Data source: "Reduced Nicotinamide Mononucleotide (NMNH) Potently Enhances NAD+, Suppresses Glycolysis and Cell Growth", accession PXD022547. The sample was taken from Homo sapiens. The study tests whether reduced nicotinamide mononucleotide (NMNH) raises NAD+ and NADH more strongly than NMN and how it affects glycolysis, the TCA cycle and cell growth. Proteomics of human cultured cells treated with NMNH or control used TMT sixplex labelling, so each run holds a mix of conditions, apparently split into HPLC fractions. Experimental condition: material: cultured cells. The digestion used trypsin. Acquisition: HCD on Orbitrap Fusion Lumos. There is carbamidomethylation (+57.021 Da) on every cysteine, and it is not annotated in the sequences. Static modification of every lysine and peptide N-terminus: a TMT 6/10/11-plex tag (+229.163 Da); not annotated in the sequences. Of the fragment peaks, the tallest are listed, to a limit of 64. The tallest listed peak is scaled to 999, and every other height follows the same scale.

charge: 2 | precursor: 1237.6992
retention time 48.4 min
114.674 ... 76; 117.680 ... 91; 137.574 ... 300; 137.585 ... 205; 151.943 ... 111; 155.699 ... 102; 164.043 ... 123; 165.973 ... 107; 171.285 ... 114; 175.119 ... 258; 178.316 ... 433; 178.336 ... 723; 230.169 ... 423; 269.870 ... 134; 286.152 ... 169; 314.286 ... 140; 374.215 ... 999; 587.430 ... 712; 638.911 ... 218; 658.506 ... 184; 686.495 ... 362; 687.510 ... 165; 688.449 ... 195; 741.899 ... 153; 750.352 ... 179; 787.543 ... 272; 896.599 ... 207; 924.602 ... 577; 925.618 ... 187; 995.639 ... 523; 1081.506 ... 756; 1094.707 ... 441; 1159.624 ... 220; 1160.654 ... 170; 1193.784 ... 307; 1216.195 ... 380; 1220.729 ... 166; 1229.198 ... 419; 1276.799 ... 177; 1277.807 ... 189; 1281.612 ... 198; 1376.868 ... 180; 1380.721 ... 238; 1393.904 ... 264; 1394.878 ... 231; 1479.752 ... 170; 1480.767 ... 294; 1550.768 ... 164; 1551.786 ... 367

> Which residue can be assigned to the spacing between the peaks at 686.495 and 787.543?
The peaks are 101.048 apart, matching threonine (T) with residue mass 101.048.

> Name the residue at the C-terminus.
It is arginine (R).

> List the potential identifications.
KVTHAVVTVPAYFNDAQR, 0.99

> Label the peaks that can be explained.
m/z 175.119: y_1
m/z 230.169: intact tag
m/z 286.152: y_2-NH3
m/z 374.215: y_3
m/z 587.430: b_1
m/z 658.506: a_2
m/z 686.495: b_2
m/z 688.449: b_9-H2O^2
m/z 750.352: y_6
m/z 787.543: b_3
m/z 924.602: b_4
m/z 995.639: b_5
m/z 1081.506: y_9
m/z 1094.707: b_6
m/z 1193.784: b_7
m/z 1229.198: precursor-NH3^2
m/z 1277.807: b_8-NH3
m/z 1281.612: y_11
m/z 1376.868: b_9-NH3
m/z 1393.904: b_9
m/z 1479.752: y_13
m/z 1480.767: y_13 M+1